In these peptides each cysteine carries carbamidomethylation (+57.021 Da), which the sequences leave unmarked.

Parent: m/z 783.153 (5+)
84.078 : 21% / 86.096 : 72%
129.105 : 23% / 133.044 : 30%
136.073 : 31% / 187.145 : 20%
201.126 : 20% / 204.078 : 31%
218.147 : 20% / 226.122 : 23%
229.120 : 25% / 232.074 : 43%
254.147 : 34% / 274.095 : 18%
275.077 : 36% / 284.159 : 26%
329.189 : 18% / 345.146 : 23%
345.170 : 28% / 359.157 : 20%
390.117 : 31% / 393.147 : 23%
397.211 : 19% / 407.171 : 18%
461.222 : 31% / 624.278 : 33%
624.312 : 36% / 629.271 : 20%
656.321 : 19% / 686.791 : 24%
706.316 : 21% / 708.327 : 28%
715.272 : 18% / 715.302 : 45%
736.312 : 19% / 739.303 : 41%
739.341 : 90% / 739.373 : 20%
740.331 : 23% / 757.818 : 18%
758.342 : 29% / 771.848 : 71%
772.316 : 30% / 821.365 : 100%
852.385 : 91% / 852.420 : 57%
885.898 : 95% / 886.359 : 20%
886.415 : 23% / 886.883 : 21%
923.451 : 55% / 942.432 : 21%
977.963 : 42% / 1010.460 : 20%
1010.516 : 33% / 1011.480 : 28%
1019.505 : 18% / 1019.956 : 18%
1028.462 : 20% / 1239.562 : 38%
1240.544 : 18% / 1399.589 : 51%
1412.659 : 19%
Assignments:
218.147,y2
624.312,y5
739.341,y6
852.420,y7
923.451,y8
1010.460,y9
1239.562,y11
1399.589,y12
359.157,b3
629.271,b10^2+
686.791,b11^2+
715.302,b12^2+
771.848,b13^2+
821.365,b14^2+
885.898,b15^2+
942.432,b16^2+
977.963,b17^2+
1028.462,b18^2+
201.126,y2-NH3
329.189,y3-H2O
1019.956,b18-NH3^2+
229.120,VE internal
86.096,Imm-L/I
133.044,Imm-C(cam)
136.073,Imm-Y
What it could be:
  DDKPVNCHQYDGLVELATICALCNDSALDYNEAK (90%)
Theoretical neutral mass: 3910.7448 Da; Explained intensity: 51%; Bond coverage: 18 of 33; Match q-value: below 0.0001; From protein: Sarcoplasmic/endoplasmic reticulum calcium ATPase 2 (ATP2A2, P16615); Protein positions: 398-431; Protein's organism: Homo sapiens

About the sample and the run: The origin of the sample is Homo sapiens. The peptides result from digestion with trypsin. The instrument was TripleTOF 5600.